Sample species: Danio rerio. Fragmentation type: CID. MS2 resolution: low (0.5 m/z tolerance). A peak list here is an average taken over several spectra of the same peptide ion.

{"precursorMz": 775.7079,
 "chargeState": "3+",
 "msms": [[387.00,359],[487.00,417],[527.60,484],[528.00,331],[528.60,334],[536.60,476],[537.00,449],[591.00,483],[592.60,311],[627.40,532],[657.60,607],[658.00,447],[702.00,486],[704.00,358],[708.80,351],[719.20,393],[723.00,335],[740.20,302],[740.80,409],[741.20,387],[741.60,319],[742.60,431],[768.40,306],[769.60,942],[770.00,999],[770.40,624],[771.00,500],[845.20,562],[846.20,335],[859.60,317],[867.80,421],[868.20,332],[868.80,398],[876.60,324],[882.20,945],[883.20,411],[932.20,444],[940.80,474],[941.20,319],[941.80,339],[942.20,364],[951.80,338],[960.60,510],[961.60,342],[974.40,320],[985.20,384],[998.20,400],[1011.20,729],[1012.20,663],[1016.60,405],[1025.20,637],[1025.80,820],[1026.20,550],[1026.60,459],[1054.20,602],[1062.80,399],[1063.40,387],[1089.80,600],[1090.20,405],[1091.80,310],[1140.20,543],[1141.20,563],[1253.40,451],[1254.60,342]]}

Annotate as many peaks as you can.
| m/z | ion |
|---|---|
| 536.60 | b9++ |
| 591.00 | y5 |
| 627.40 | y10++ or y15+++ |
| 657.60 | b11++ |
| 719.20 | y6 |
| 740.80 | y12++ |
| 769.60 | parent-H2O+++ |
| 845.20 | b7 |
| 846.20 | b7 isotope |
| 867.80 | b14++ |
| 882.20 | y7 |
| 883.20 | y7 isotope |
| 940.80 | y15++ |
| 998.20 | y16++ |
| 1011.20 | y8 |
| 1025.80 | b17++ |
| 1062.80 | y17++ |
| 1089.80 | b18++ |
| 1140.20 | y9 |
| 1253.40 | y10 |
| 1254.60 | y10 isotope |

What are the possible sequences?
1) VTEDERDKVLEEYQSVEEK (prob. 99%)

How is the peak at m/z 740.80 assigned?
m/z 740.80 is y12++: the last 12 residues (KVLEEYQSVEEK), charge 2+.

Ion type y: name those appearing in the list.
y5, y6, y7, y8, y9, y10, y12, y15, y16 and y17.